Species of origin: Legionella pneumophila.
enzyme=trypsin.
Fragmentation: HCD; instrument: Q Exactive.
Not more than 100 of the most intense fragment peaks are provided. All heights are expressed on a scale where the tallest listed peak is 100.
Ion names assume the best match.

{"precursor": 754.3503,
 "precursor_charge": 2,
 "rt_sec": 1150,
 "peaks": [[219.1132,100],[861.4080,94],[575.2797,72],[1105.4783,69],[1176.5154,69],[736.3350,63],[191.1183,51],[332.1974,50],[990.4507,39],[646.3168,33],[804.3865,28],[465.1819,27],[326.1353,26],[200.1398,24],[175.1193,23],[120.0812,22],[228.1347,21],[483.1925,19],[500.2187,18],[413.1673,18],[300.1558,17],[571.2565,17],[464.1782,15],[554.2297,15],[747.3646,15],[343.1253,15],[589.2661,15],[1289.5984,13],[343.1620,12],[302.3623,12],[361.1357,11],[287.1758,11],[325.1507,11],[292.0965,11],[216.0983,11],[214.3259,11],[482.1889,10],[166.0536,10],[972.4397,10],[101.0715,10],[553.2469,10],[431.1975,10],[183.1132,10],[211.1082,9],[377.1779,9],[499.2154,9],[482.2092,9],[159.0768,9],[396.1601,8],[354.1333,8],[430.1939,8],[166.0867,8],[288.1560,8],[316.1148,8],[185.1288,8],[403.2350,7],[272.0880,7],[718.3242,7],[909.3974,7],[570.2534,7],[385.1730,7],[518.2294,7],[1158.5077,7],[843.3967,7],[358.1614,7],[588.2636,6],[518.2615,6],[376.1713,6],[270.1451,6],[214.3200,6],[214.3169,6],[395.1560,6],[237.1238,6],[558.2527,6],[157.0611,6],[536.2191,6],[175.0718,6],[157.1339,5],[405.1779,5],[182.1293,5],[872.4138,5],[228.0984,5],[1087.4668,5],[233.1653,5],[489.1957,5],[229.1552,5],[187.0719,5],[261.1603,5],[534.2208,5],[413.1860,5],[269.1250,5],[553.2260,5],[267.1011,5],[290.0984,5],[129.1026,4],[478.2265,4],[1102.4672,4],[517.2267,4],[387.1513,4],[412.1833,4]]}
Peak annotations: y1 +R (175.1193), y3 +SD (377.1779), y4 +T (478.2265), y5 +P (575.2797), y6 +A (646.3168), y7 +T (747.3646), y8 +G (804.3865), y9 +G (861.4080), y10 +E (990.4507), y11 +D (1105.4783), y11(2+) (553.2469), y12 +A (1176.5154), y13 +I (1289.5984), b2 +AF (219.1132), b3 +I (332.1974), b4 +A (403.2350), b5 +D (518.2615), y5-17 (558.2527), y9-18 (843.3967), y10-18 (972.4397), y11-18 (1087.4668), y12-18 (1158.5077), a2 (191.1183), int. IA-28 (157.1339), int. GT (159.0768), int. IA (185.1288), int. AD (187.0719), int. GGT (216.0983), int. FI-28 (233.1653), int. FI (261.1603), int. TAP (270.1451), int. IAD (300.1558), int. ADE (316.1148), imm F (120.0812)
Proposed sequence: AFIADEGGTAPTSDR
Match confidence: 90%
Mods: none | Molecular formula: C63H98N18O25 | Mass error: -6.0 ppm | Intensity explained: 55% | Cleavages seen: 12 of 14 | Order not fixed by the main ion series: A1-F2, S13-D14